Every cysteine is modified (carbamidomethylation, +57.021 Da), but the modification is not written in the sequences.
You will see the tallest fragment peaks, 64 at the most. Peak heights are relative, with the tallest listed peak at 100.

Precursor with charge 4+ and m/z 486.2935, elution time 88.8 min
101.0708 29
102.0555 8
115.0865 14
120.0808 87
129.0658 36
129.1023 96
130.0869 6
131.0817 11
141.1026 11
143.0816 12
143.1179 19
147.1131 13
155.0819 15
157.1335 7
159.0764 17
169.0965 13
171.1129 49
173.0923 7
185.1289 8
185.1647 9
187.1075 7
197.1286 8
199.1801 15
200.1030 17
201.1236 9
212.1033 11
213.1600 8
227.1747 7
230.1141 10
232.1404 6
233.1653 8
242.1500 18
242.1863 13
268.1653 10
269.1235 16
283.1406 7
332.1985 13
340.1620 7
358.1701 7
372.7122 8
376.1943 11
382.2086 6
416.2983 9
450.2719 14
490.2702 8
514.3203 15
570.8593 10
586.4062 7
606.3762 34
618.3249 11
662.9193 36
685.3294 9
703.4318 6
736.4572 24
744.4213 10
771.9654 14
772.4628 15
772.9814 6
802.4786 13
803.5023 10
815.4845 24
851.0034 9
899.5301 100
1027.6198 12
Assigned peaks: 147.1131 y1; 416.2983 y3; 586.4062 y5; 802.4786 y7; 268.1653 y7 3+; 899.5301 y8; 450.2719 y8 2+; 1027.6198 y9; 514.3203 y9 2+; 570.8593 y10 2+; 606.3762 y11 2+; 662.9193 y12 2+; 736.4572 y13 2+; 771.9654 y14 2+; 815.4845 y15 2+; 851.0034 y16 2+; 171.1129 b2; 242.1500 b3; 618.3249 b7; 129.1023 y1-H2O; 130.0869 y1-NH3; 382.2086 b5-H2O; 143.1179 a2; 101.0708 int(GA-CO); 115.0865 int(AA-CO); 129.0658 int(GA); 131.0817 int(AS-CO); 143.0816 int(AA); 157.1335 int(LA-CO); 159.0764 int(AS); 185.1289 int(LA); 200.1030 int(GAA); 212.1033 int(AAS-H2O); 230.1141 int(AAS); 242.1863 int(LK); 332.1985 int(AFL); 102.0555 Imm-E; 120.0808 Imm-F; 772.4628 y14 2+ 13C
Likeliest peptide: LGAASAFLALKPSEVALRK (prob. 99%)
Calculated mass: 1941.1411 Da
Precursor error: +1.9 ppm
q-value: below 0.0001
Neutral mass: 1941.145 Da
Residues whose order the peaks leave open: L1-G2, S13-E14, V15-A16, L17-R18

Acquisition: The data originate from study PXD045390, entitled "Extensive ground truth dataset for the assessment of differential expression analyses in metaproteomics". The enzyme used for digestion was trypsin. Spectra from Orbitrap Exploris 480, fragmentation method HCD.